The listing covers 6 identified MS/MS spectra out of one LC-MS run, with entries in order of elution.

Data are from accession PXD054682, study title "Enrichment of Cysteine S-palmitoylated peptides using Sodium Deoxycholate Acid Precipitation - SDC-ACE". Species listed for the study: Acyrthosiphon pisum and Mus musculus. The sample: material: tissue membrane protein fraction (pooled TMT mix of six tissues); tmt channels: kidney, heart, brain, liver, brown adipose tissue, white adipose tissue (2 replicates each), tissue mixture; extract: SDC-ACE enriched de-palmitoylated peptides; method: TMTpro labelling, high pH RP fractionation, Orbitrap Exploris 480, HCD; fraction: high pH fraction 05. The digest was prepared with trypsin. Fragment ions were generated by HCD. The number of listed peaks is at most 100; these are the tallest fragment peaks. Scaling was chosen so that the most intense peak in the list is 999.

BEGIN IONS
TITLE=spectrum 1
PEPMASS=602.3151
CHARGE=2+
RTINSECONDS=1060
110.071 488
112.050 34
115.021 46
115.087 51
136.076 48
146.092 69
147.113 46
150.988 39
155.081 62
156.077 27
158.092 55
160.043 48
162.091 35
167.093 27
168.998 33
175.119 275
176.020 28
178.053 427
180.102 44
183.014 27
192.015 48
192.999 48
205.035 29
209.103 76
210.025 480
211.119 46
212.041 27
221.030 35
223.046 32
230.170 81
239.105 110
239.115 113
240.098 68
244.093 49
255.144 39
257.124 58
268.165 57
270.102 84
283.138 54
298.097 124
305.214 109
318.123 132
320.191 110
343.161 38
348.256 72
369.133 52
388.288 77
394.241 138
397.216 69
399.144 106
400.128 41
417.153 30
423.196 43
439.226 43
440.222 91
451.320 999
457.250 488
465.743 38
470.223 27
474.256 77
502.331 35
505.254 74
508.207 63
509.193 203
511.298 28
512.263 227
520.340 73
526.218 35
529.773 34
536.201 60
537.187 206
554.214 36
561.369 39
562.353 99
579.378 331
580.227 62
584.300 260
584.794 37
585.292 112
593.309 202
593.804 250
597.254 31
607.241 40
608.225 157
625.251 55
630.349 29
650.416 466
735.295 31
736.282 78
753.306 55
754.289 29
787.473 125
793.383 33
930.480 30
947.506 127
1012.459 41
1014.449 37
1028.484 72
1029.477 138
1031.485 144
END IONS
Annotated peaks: 451.32 y1; 110.07 H immonium; 650.42 y3; 579.38 y2; 593.80 parent-NH3^2; 537.19 b4-NH3; 593.31 parent-H2O^2; 608.23 b5-NH3; 394.24 y4^2; 947.51 y5; 787.47 y4; 298.10 internal-C(cam)H; 239.12 b2-H2O; 305.21 tag ion; 399.14 b3-H2O; 562.35 y2-NH3; 270.10 internal-C(cam)H-CO; 736.28 b6-NH3; 474.26 y5^2; 209.10 internal-HA; 240.10 b2-NH3; 536.20 b4-H2O; 257.12 b2; 753.31 b6; 625.25 b5; 369.13 internal-C(cam)HA; 400.13 b3-NH3; 607.24 b5-H2O; 561.37 y2-H2O; 465.74 y5-NH3^2; 554.21 b4; 526.22 a4; 529.77 y6-NH3^2; 735.30 b6-H2O; 597.25 a5; 930.48 y5-NH3; 417.15 b3
ID: QQC(cam)HAQK(tmtpro), 0.98
Calculated monoisotopic mass: 1202.6151 Da | Protein: Carboxymethylenebutenolidase homolog (Cmbl, Q8R1G2) | Residues: 119-125

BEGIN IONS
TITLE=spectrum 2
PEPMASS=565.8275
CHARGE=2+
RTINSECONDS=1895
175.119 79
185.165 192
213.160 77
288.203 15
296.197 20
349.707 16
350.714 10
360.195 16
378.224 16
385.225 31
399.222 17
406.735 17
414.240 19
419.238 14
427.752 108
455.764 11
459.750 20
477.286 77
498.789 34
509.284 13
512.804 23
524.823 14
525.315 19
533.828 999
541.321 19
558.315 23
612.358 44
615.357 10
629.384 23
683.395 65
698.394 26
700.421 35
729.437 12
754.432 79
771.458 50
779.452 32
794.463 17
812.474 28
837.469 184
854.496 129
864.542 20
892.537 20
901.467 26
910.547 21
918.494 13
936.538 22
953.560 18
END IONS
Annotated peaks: 533.83 parent-CH4SO^2; 185.17 a2; 854.50 y8-CH4SO; 427.75 y8-CH4SO^2; 754.43 y7-NH3; 175.12 y1; 213.16 b2; 477.29 y9-CH4SO^2; 683.40 y6-NH3; 771.46 y7; 612.36 y5-NH3; 700.42 y6; 779.45 b8-CH4SO; 901.47 y8-NH3; 629.38 y5; 892.54 b9-CH4SO; 459.75 y8^2; 296.20 b3-CH4SO; 541.32 y4-NH3; 953.56 y9-CH4SO; 360.20 b3; 288.20 y2; 918.49 y8; 509.28 y9^2; 350.71 y6^2
ID: LVM(ox)AAANRLR, 0.99
Calculated monoisotopic mass: 1129.6390 Da | Protein: Trifunctional enzyme subunit beta, mitochondrial (Hadhb, Q99JY0) | Residues: 438-447

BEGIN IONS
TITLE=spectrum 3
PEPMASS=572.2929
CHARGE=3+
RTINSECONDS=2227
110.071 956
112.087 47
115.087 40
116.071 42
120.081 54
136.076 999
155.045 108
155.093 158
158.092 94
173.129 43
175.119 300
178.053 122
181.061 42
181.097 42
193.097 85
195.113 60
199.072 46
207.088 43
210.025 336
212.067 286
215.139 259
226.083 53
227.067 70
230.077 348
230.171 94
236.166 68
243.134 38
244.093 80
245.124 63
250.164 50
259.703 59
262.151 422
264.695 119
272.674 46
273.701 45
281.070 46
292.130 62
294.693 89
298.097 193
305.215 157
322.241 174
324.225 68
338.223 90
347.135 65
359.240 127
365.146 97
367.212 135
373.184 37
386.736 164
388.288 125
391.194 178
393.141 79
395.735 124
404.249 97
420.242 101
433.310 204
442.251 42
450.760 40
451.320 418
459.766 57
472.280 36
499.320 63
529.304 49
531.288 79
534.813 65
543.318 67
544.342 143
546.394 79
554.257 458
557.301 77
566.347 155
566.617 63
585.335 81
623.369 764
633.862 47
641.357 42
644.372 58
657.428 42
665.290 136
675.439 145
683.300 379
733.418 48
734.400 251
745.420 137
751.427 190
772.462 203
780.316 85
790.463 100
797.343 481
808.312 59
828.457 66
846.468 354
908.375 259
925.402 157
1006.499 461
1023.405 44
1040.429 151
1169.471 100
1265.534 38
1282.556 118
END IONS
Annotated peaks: 136.08 Y immonium; 797.34 y6; 554.26 y4; 262.15 y2; 683.30 y5; 175.12 y1; 908.38 y7-NH3; 433.31 b1; 391.19 y3; 925.40 y7; 305.22 tag ion; 1040.43 y8; 675.44 b3; 665.29 y5-H2O; 395.74 b4^2; 264.70 b2-H2O^2; 1282.56 y10; 1169.47 y9; 790.46 b4; 158.09 y1-NH3; 338.22 b3^2; 780.32 y6-NH3; 546.39 b2; 566.62 parent-NH3^3; 245.12 y2-NH3; 459.77 b5^2; 112.09 R-NH3 immonium; 273.70 b2^2; 1023.41 y8-NH3; 657.43 b3-H2O; 450.76 b5-H2O^2; 1265.53 y10-NH3; 373.18 y3-H2O
ID: (tmtpro)-KLEDQNEYESR, 0.95
Calculated monoisotopic mass: 1713.8494 Da | Protein: Oxysterol-binding protein-related protein 9 (Osbpl9, A2A8Z1) | Residues: 656-666

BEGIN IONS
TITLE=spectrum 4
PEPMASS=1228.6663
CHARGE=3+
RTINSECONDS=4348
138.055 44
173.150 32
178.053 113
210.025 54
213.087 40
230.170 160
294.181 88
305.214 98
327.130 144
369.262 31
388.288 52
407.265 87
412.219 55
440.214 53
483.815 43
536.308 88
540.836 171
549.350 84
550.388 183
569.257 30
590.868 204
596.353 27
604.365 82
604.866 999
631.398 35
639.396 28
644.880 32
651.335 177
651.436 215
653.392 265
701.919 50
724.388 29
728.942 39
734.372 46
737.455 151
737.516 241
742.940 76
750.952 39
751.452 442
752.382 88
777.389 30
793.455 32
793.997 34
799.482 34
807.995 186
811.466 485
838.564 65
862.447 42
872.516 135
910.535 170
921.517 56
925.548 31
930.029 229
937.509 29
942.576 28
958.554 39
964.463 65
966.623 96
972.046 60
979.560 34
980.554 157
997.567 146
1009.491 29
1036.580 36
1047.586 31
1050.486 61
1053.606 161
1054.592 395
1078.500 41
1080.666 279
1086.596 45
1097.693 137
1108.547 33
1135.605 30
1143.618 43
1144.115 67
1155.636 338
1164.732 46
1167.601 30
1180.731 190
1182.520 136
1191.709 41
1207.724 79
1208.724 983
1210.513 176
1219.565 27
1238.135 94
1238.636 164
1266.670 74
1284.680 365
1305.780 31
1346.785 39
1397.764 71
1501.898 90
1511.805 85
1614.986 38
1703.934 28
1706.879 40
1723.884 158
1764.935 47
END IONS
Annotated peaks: 604.87 b5^2; 1208.72 b5; 811.47 y4; 751.45 b8^2; 1054.59 y7; 1284.68 y9; 1155.64 y8; 1080.67 b4; 653.39 b6^2; 737.52 b1; 930.03 b11^2; 651.44 y3; 1180.73 a5; 808.00 b9^2; 550.39 y2; 651.34 internal-PPVLED; 540.84 b4^2; 910.54 y5; 1238.64 y20^2+i; 1723.88 y13; 980.55 b12^2; 997.57 y6; 327.13 internal-PDN; 872.52 b10^2; 305.21 tag ion; 966.62 b3; 1238.14 y20^2; 1501.90 b8; 294.18 internal-PPV; 536.31 internal-PPVLE; 407.27 internal-PPVL; 1511.81 y11; 742.94 b8-NH3^2; 1266.67 y9-H2O; 1397.76 y10; 1144.12 b15^2+i; 838.56 b2; 972.05 b12-NH3^2; 921.52 b11-NH3^2; 440.21 internal-PDNI; 701.92 b7^2; 1086.60 b14^2; 1143.62 b15^2; 483.82 b3^2; 862.45 y13^2; 1191.71 b5-NH3; 213.09 internal-PD; 1614.99 b9; 1036.58 y7-H2O; 979.56 y6-H2O; 799.48 b9-NH3^2; 644.88 b6-NH3^2; 793.46 y4-H2O; 369.26 b1^2; 1305.78 b6; 569.26 internal-PDNIE; 596.35 b5-NH3^2
ID: (tmtpro)-K(tmtpro)TQNQPPVLEDTPDNIETGSVC(cam)TK(tmtpro)V as its M+1 isotope, 0.99
Calculated monoisotopic mass: 3681.9705 Da | Protein: Solute carrier family 23 member 1 (Slc23a1, Q9Z2J0) | Residues: 581-605

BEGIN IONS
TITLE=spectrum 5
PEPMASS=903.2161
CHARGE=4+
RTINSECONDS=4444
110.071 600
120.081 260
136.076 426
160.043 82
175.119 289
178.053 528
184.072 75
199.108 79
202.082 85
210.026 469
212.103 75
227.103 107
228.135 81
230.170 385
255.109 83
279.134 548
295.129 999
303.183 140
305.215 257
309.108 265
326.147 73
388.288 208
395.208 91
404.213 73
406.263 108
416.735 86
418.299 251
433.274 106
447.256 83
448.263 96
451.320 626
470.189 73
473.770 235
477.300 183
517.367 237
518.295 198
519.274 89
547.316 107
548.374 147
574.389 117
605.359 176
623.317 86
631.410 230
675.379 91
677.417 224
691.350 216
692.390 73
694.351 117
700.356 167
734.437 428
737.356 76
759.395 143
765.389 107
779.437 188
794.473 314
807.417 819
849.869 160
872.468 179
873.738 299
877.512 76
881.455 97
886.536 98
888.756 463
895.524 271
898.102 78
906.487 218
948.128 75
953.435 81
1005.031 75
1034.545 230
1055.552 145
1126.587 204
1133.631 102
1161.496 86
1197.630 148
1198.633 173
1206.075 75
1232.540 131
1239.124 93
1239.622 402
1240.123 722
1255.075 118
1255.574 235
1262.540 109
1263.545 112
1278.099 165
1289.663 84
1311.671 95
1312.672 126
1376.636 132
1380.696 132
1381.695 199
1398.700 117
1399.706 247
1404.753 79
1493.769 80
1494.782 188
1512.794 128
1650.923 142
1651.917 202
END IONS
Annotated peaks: 807.42 b5; 136.08 Y immonium; 175.12 y1; 120.08 F immonium; 305.22 tag ion; 1034.55 b7; 906.49 b6; 477.30 b2; 605.36 b3; 1263.55 y11+i; 1262.54 y11; 406.26 b1; 1239.12 y19^2; 1161.50 y10; 737.36 y7; 692.39 b4
ID: (tmtpro)-TAQSDVQVPENESIK(tmtpro)LTC(cam)TYSGFSSPR, 0.90
Calculated monoisotopic mass: 3608.8278 Da | Protein: Junctional adhesion molecule A (F11r, O88792) | Residues: 32-58 | Cleavage: one end was not made by the enzyme

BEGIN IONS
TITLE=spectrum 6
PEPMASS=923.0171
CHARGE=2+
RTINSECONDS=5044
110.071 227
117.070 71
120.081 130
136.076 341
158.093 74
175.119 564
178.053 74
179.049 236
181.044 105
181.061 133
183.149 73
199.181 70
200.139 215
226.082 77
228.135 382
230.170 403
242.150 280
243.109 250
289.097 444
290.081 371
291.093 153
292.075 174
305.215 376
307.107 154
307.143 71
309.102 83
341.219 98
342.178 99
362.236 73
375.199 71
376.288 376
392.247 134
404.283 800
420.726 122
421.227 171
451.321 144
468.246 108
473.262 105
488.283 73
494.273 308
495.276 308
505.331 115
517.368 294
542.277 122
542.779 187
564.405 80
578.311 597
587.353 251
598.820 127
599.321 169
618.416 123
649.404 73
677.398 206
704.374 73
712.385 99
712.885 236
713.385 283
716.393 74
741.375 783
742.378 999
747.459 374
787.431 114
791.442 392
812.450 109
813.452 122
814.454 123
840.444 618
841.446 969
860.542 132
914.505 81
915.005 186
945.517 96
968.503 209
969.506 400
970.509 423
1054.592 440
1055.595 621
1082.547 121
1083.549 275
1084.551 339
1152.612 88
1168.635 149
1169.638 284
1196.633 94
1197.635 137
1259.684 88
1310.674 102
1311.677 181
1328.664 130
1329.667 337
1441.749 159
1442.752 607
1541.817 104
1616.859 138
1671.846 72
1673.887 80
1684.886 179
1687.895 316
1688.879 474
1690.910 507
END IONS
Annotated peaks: 404.28 b1; 175.12 y1; 1054.59 y10; 791.44 b4; 305.22 tag ion; 376.29 a1; 517.37 b2; 587.35 y5; 677.40 b3; 1441.75 y13; 1168.64 y11; 1328.66 y12; 787.43 y7; 945.52 b6; 914.51 parent-NH3^2; 158.09 y1-NH3; 716.39 y6; 488.28 y4; 649.40 a3; 375.20 y3
ID: (tmtpro)-VLC(cam)NPGLAEVIAER, 0.99
Calculated monoisotopic mass: 1844.0151 Da | Protein: Glycogen phosphorylase, muscle form (Pygm, Q9WUB3) | Residues: 494-507 | Cleavage: one end was not made by the enzyme